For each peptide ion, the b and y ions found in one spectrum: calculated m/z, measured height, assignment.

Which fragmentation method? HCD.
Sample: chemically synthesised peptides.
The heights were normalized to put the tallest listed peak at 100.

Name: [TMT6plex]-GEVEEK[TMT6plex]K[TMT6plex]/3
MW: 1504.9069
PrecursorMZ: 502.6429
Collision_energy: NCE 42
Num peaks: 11
287.192 25 b1
367.270 33 y2^2
376.276 90 y1
416.234 100 b2
431.792 46 y3^2
496.313 15 y4^2
515.303 53 b3
545.847 52 y5^2
565.827 35 b6^2
644.345 64 b4
773.388 39 b5

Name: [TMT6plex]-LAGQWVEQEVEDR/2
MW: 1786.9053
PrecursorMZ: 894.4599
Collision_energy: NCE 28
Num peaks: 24
175.119 100 y1
290.146 48 y2
343.254 73 b1
414.291 45 b2
419.188 9 y3
471.313 23 b3
518.257 31 y4
599.371 54 b4
647.299 8 y5
775.358 32 y6
785.451 55 b5
884.519 48 b6
904.401 22 y7
1003.469 25 y8
1013.562 41 b7
1141.620 18 b8
1189.548 31 y9
1270.663 30 b9
1317.607 10 y10
1369.731 11 b10
1374.628 47 y11
1445.666 73 y12
1498.774 13 b11
1613.801 31 b12

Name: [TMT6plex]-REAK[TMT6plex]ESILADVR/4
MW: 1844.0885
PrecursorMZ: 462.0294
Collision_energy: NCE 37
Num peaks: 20
175.119 25 y1
258.161 1 b2^2
274.187 100 y2
287.171 1 y5^2
358.222 21 b5^3
387.229 18 y7^2
389.214 3 y3
424.927 11 b7^3
460.251 9 y4
462.622 13 b8^3
486.301 7 b9^3
524.643 66 b10^3
536.829 4 b5^2
573.336 8 y5
580.345 11 b6^2
636.887 8 b7^2
686.420 2 y6
693.429 4 b8^2
728.948 2 b9^2
773.452 2 y7

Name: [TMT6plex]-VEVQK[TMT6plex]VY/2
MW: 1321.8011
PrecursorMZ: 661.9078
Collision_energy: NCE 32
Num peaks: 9
329.239 49 b1
458.281 46 b2
521.837 63 b5^2
571.371 100 b6^2
638.407 17 y3
685.408 16 b4
766.466 18 y4
865.534 18 y5
994.577 24 y6

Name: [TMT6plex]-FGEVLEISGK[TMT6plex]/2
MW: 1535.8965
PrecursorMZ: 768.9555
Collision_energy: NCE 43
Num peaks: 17
376.276 20 y1
377.239 31 b1
433.297 30 y2
434.260 21 b2
520.329 49 y3
563.303 100 b3
633.413 28 y4
662.371 50 b4
762.456 17 y5
775.455 31 b5
875.540 16 y6
904.498 44 b6
974.608 6 y7
1017.582 8 b7
1103.651 2 y8
1104.614 3 b8
1160.672 6 y9

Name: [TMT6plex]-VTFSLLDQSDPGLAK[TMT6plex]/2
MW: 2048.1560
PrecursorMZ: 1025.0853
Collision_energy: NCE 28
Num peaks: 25
329.239 12 b1
376.276 14 y1
430.286 6 b2
447.313 9 y2
560.397 1 y3
577.355 6 b3
617.418 1 y4
664.387 6 b4
714.471 100 y5
777.471 9 b5
829.498 4 y6
890.555 10 b6
916.530 5 y7
1005.582 20 b7
1044.589 13 y8
1133.640 4 b8
1159.616 6 y9
1220.672 2 b9
1272.700 4 y10
1335.699 29 b10
1385.784 1 y11
1472.816 1 y12
1602.858 1 b13
1673.895 1 b14
1720.932 1 y14

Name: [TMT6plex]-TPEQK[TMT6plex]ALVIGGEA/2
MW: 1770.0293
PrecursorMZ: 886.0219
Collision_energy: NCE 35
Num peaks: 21
331.218 48 b1
333.140 2 y4
446.225 5 y5
543.840 2 y9^2
545.293 1 y6
557.337 41 b6^2
613.879 91 b7^2
663.413 100 b8^2
685.372 3 b4
719.955 36 b9^2
720.917 1 y12^2
748.466 14 b10^2
776.977 11 b11^2
841.498 15 b12^2
1042.630 3 b5
1086.672 3 y9
1113.667 4 b6
1214.731 2 y10
1226.751 4 b7
1325.819 3 b8
1440.826 11 y12

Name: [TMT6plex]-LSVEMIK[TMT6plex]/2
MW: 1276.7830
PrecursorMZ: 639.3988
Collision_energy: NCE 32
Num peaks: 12
343.254 100 b1
376.276 85 y1
430.286 55 b2
489.360 37 y2
529.355 36 b3
620.400 52 y3
658.397 64 b4
749.443 50 y4
789.438 46 b5
848.511 19 y5
902.522 32 b6
935.543 70 y6

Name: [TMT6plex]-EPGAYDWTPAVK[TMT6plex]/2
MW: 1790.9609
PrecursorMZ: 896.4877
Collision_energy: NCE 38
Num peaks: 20
359.213 79 b1
376.276 43 y1
456.266 4 b2
475.344 20 y2
513.287 7 b3
546.381 7 y3
584.324 17 b4
643.434 100 y4
717.385 4 y11^2
744.482 21 y5
747.387 7 b5
862.414 38 b6
930.561 16 y6
1045.588 6 y7
1048.494 9 b7
1149.541 12 b8
1279.688 2 y9
1317.631 5 b10
1416.700 3 b11
1433.763 10 y11

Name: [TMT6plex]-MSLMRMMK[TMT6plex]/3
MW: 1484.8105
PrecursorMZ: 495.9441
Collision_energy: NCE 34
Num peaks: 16
254.162 4 y2^2
319.682 5 y3^2
361.211 14 b1
376.276 83 y1
397.733 5 y4^2
424.738 73 b5^2
448.243 26 b2
463.253 6 y5^2
490.258 26 b6^2
507.316 100 y2
519.795 8 y6^2
555.778 11 b7^2
561.327 91 b3
563.311 40 y7^2
638.357 78 y3
692.367 20 b4